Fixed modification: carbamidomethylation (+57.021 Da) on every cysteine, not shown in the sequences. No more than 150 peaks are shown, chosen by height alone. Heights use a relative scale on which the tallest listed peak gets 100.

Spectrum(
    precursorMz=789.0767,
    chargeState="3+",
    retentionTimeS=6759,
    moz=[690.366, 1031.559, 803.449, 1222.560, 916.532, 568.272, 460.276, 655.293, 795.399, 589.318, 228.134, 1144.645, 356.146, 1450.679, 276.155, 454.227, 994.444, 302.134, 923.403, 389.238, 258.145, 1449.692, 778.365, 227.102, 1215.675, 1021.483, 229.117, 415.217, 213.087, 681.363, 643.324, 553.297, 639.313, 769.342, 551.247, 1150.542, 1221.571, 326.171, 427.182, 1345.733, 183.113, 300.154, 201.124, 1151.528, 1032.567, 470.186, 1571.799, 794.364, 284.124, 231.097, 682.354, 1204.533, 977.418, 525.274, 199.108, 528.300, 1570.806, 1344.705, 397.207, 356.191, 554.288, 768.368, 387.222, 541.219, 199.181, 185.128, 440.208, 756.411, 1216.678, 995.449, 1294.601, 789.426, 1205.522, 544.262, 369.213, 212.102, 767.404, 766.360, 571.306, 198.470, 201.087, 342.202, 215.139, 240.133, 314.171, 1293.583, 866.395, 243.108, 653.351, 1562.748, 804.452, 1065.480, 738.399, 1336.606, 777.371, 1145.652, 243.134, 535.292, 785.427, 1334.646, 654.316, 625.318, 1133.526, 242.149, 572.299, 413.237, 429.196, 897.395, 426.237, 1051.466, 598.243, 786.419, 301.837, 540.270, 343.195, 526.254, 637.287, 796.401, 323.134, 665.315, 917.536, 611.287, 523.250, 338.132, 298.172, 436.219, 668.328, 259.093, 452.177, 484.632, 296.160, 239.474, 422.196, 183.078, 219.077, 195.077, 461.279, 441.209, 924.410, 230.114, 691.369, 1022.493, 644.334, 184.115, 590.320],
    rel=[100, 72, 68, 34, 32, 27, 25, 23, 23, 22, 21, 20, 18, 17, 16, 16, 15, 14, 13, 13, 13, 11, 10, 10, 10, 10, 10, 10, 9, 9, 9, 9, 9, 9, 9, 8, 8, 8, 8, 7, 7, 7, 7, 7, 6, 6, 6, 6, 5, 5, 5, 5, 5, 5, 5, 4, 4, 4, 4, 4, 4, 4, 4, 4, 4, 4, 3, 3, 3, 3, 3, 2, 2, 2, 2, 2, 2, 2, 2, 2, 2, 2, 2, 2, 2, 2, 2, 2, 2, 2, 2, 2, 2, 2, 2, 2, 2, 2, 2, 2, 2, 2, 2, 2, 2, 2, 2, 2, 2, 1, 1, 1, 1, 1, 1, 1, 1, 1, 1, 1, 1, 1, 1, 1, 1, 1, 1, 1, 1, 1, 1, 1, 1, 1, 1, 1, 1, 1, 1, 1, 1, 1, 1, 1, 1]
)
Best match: GVAPDIQNPEEALDLITEAIEK [0.99]
Formula: C103H169N25O38; Precursor mass error: +0.9 ppm; Intensity explained: 75%; Precursor neutral mass: 2364.208 Da; Peptide ends: one end was not made by the enzyme; Order not fixed by the main ion series: G1-A3, P4-D5, P9-E10, E21-K22
Fragment matches: {"276.155": "y2", "389.238": "y3", "460.276": "y4", "589.318": "y5", "690.366": "y6", "803.449": "y7", "916.532": "y8", "1031.559": "y9", "1144.645": "y10", "1215.675": "y11", "1570.806": "y14", "228.134": "b3", "440.208": "b5", "553.297": "b6", "681.363": "b7", "795.399": "b8", "1021.483": "b10", "1150.542": "b11", "1221.571": "b12", "1334.646": "b13", "1449.692": "b14", "1562.748": "b15", "258.145": "y2-H2O", "571.306": "y5-H2O", "572.299": "y5-NH3", "786.419": "y7-NH3", "535.292": "b6-H2O", "778.365": "b8-NH3", "1204.533": "b12-NH3", "767.404": "a8", "183.078": "EA-H2O internal", "185.128": "AL internal", "199.108": "PE-CO internal", "201.087": "EA internal", "201.124": "DI-CO internal", "212.102": "NP internal", "213.087": "PD internal", "215.139": "IT internal", "227.102": "PE internal", "229.117": "DI internal", "231.097": "TE internal", "242.149": "IQ internal", "243.108": "QN internal", "243.134": "IE internal", "259.093": "EE internal", "284.124": "APD internal", "296.160": "EAL-H2O internal", "300.154": "ALD internal", "302.134": "TEA internal", "314.171": "EAL internal", "326.171": "PDI internal", "338.132": "PEE-H2O internal", "342.202": "LDL internal", "356.146": "PEE internal", "356.191": "IQN internal", "397.207": "APDI internal", "413.237": "ALDL internal", "415.217": "ITEA internal", "427.182": "PEEA internal", "429.196": "EALD internal", "454.227": "PDIQ internal", "470.186": "NPEE internal", "568.272": "PDIQN internal", "655.293": "PEEALD internal", "441.209": "b5 isotope", "461.279": "y4 isotope", "590.320": "y5 isotope", "691.369": "y6 isotope", "796.401": "b8 isotope", "804.452": "y7 isotope", "917.536": "y8 isotope", "1022.493": "b10 isotope", "1032.567": "y9 isotope", "1145.652": "y10 isotope", "1216.678": "y11 isotope", "1571.799": "y14 isotope"}

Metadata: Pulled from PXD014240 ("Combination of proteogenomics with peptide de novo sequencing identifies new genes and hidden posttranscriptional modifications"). Derived from Sordaria macrospora. Proteins were cut into peptides with trypsin.